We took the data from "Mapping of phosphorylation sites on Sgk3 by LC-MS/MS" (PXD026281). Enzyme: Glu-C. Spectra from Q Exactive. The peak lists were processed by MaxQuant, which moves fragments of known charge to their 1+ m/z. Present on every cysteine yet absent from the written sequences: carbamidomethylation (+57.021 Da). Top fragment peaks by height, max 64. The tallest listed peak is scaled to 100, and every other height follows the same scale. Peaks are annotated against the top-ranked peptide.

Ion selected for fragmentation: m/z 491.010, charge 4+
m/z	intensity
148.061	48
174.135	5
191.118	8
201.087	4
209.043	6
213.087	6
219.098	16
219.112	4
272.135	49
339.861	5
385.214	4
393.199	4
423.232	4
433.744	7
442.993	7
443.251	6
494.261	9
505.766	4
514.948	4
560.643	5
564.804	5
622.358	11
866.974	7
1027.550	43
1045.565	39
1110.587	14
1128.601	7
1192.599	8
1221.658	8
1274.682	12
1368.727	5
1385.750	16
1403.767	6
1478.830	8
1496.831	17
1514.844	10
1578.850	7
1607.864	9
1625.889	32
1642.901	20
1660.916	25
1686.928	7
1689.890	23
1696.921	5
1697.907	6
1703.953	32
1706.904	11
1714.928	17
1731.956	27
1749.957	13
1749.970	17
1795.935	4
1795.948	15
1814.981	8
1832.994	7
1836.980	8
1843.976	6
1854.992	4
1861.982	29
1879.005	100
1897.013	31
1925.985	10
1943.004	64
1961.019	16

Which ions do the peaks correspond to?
[(148.061, "y1"), (219.098, "y2"), (494.261, "y4"), (622.358, "y5"), (385.214, "y6(2+)"), (1689.890, "y13"), (272.135, "b2"), (1045.565, "b8"), (1192.599, "b9"), (201.087, "y2-18"), (1625.889, "y13-64"), (1027.550, "b8-18"), (1128.601, "b9-64"), (1403.767, "b11-64"), (1749.970, "b14-64"), (1795.948, "b14-18"), (1961.019, "prec")]

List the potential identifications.
RDRRIYANM(ox)FKKFAE
Confidence: 0.99
Alternatives: none in contention

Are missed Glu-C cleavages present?
None were missed.

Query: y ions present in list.
y1, y2, y4, y5, y6 and y13.

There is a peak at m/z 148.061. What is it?
The peak at m/z 148.061 comes from y1, that is, the last residue (E), charge 1+.